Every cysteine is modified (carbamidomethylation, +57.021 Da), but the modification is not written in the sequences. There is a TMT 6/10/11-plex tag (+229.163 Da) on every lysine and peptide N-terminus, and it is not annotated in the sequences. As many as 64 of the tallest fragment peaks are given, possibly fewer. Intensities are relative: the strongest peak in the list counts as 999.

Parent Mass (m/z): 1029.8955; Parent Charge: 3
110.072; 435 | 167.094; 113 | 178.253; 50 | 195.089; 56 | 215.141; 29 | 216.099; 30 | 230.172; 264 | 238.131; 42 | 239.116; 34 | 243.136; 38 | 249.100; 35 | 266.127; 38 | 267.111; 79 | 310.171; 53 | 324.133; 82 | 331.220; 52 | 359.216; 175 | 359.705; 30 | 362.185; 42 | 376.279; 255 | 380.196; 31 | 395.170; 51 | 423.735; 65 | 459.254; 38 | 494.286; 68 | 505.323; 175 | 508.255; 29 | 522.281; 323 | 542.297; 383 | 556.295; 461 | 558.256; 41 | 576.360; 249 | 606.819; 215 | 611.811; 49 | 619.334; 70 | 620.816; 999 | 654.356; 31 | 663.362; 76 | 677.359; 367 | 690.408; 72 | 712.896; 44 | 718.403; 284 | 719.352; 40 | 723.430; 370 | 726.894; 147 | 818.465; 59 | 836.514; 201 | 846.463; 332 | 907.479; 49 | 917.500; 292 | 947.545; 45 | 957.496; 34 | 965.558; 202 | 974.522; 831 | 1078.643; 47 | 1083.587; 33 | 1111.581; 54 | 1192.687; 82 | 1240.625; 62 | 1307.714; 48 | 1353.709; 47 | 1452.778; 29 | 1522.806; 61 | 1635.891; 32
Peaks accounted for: y1 (376.279) | y2 (505.323) | y3 (576.360) | y4 (723.430) | y5 (836.514) | y6 (965.558) | y7 (1078.643) | y8 (1192.687) | y9 (1307.714) | y9²⁺ (654.356) | y11 (1522.806) | y12 (1635.891) | b1 (359.216) | b2 (522.281) | b3 (619.334) | b4 (718.403) | b5 (846.463) | b6 (917.500) | b7 (974.522) | b8 (1111.581) | b8²⁺ (556.295) | b9 (1240.625) | b9²⁺ (620.816) | b10 (1353.709) | b10²⁺ (677.359) | b11 (1452.778) | b11²⁺ (726.894) | y6-H2O (947.545) | b7-NH3 (957.496) | b9-H2O²⁺ (611.811) | a1 (331.220) | a2 (494.286) | a4 (690.408) | a5 (818.465) | a8 (1083.587) | int. GH-CO (167.094) | int. GH (195.089) | int. EL-CO (215.141) | int. SQ (216.099) | int. HE-CO (239.116) | int. EL (243.136) | int. HE-H2O (249.100) | int. AGH (266.127) | int. HE (267.111) | int. GHE (324.133) | int. HEL-H2O (362.185) | int. HEL (380.196) | int. AGHE (395.170) | imm H (110.072) | tag ion (230.172)
Candidate: EYPVQAGHELVISQDNIEIFAEK - 0.99
Molecular formula: C134[13C]8H221N31[15N]2O43
Error: +10.2 ppm
Matched intensity: 87%
Cleavages seen: 21 of 22
Organism: Desulfitobacterium hafniense
Order not fixed by the main ion series: S13-Q14

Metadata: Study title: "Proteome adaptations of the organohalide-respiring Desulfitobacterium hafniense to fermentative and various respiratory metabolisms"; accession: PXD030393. Sample organism: Desulfitobacterium hafniense DCB-2. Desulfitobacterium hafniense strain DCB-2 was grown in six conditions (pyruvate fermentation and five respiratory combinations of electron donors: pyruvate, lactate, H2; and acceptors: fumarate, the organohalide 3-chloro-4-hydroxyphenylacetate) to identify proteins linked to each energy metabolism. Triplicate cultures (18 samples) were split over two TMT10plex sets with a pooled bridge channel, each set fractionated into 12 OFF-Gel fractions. Sample conditions: strain: DCB-2; material: cells; extract: OFF-Gel peptide fraction; fraction: 01. The peptides result from digestion with trypsin. Spectra were recorded on Orbitrap Fusion Lumos using HCD fragmentation.